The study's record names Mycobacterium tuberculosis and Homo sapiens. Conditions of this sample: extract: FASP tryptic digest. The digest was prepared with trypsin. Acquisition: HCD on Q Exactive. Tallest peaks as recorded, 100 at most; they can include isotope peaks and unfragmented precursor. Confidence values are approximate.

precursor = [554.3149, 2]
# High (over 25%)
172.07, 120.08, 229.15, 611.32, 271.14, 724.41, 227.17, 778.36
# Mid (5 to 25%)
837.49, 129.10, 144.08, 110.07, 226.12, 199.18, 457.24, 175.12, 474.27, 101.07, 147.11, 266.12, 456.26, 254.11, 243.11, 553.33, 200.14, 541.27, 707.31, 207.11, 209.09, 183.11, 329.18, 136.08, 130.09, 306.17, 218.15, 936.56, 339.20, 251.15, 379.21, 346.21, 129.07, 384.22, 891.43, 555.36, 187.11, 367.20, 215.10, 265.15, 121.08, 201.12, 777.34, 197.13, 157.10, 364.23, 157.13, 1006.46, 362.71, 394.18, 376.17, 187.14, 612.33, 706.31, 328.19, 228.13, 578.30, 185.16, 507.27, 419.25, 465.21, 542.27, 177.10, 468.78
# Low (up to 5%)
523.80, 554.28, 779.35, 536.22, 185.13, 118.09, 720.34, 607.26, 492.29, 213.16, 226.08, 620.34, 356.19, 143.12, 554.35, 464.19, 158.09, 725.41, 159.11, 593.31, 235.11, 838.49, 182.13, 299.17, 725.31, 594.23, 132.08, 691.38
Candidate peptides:
1. (+43.01)-QVLLHQQAK - good, 90%
PTMs: carbamylation on the N-terminus
Precursor error: -4.0 ppm
Matched intensity: 47%
Bonds covered: 8 of 8
Protein match: Lactotransferrin (LTF, P02788)
Measured neutral mass: 1106.615 Da
Residues whose order the peaks leave open: none
Fragment ions:
y1 147.11
y2 218.15
y3 346.21
y4 474.27
y5 611.32
y5^2 306.17
y6 724.41
y6^2 362.71
y7 837.49
y7^2 419.25
y8 936.56
y8^2 468.78
b1 172.07
b2 271.14
b3 384.22
y1-18 129.10
y1-17 130.09
y2-18 200.14
y2-17 201.12
y3-17 329.18
y4-18 456.26
y4-17 457.24
b2-17 254.11
b3-17 367.20
a1 144.08
LLH internal 364.23
LHQ internal 379.21
HQQ internal 394.18
LLHQ internal 492.29
Imm-Q 101.07
Imm-H 110.07
y5+i 612.33
y6+i 725.41
y7+i 838.49